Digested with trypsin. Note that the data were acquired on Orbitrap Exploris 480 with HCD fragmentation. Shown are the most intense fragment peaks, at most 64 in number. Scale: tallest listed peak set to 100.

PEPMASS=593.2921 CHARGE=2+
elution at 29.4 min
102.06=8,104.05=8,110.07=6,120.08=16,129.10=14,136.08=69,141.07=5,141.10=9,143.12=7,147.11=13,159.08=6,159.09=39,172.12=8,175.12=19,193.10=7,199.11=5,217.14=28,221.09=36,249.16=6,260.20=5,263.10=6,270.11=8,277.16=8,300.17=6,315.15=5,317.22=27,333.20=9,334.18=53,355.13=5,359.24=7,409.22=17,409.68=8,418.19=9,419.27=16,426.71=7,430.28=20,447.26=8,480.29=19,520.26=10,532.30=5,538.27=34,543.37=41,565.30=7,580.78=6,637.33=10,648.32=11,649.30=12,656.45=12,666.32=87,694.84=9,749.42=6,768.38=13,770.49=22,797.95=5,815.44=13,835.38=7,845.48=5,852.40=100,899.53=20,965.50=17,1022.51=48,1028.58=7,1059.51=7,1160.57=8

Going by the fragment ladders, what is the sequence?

From precursor m/z 593.2921 and charge 2+, the neutral mass comes to 1184.570 Da.

The y series is read from the C-terminus and starts from water plus a proton (19.018):
y1 175.12: +156.10 = R
y3 409.22: +234.10 = a gap, perhaps A + Y, or F + S, or H + P
y4 538.27: +129.05 = E
y5 666.32: +128.05 = Q
y6 852.40: +186.08 = W
y7 965.50: +113.10 = L/I
y8 1022.51: +57.01 = G
Taking the last y ion from MH+ leaves 163.07 = Y

The b series goes from the N-terminus, and its starting value is a proton (1.007):
b2 221.09: +220.08 = a gap, perhaps G + Y
b3 334.18: +113.09 = L/I
b4 520.26: +186.08 = W
b5 648.32: +128.06 = Q

That gives YGLWQE[gap 234.10]R; these steps do not settle the rest. L stands for leucine or isoleucine, which have the same mass.

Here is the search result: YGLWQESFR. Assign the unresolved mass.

SF accounts for the 234.10 gap (calc. 234.100).
The peptide's calculated mass is 1184.561 Da.

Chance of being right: 99%
Ions assigned:
102.06  imm(E)
120.08  imm(F)
136.08  imm(Y)
159.09  imm(W)
175.12  y1
193.10  a2
221.09  b2
300.17  int(LW)
315.15  int(WQ)
334.18  b3
409.22  y3
418.19  y6-NH3 2+
426.71  y6 2+
520.26  b4
538.27  y4
648.32  b5
649.30  y5-NH3
666.32  y5
835.38  y6-NH3
852.40  y6
965.50  y7
1022.51  y8
Another precursor seems to contribute: ASEENILAALR/2 at m/z 593.83, with b2 159.08, y3 359.24, y4 430.28, y5 543.37, y6 656.45, y7 770.49, y9 1028.58